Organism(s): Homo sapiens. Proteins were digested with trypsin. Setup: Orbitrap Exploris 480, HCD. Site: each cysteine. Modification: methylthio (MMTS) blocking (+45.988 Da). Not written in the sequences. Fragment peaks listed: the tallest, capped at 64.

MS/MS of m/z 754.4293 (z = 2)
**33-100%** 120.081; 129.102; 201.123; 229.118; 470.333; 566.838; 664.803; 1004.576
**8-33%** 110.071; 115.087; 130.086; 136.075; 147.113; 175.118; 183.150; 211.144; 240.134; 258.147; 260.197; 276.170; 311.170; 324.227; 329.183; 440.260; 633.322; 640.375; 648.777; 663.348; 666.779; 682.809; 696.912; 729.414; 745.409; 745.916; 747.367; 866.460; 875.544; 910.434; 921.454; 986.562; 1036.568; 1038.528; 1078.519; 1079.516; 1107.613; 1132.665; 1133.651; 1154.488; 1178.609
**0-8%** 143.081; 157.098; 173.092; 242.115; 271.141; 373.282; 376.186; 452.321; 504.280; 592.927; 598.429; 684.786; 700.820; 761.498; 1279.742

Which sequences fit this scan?
DLFKENYKPLLK (prob. 99%)

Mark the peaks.
imm F 120.08, y_1-H2O+ 129.10, y_1-NH3+ 130.09, imm Y 136.08, y_1+ 147.11, int. PL-CO 183.15, a_2+ 201.12, int. PL 211.14, b_2+ 229.12, int. KE-H2O 240.13, int. KE 258.15, y_2+ 260.20, int. FK 276.17, int. PLL 324.23, y_3+ 373.28, b_3+ 376.19, y_4-H2O+ 452.32, y_4+ 470.33, b_4+ 504.28, y_9++ 566.84, y_5+ 598.43, b_5+ 633.32, y_10++ 640.38, y_11++ 696.91, precursor-NH3++ 745.92, b_6+ 747.37, y_6+ 761.50, y_7+ 875.54, b_7+ 910.43, y_8-H2O+ 986.56, y_8+ 1004.58, b_8+ 1038.53, y_9+ 1132.67, y_10+ 1279.74

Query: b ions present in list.
b2, b3, b4, b5, b6, b7 and b8.

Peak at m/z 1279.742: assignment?
The ion observed at m/z 1279.742 is y_10+. It represents the last 10 residues (FKENYKPLLK), charge 1+.

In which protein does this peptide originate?
LINE-1 retrotransposable element ORF2 protein (O00370), residues 779 to 790.

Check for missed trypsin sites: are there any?
missed=1; after K4.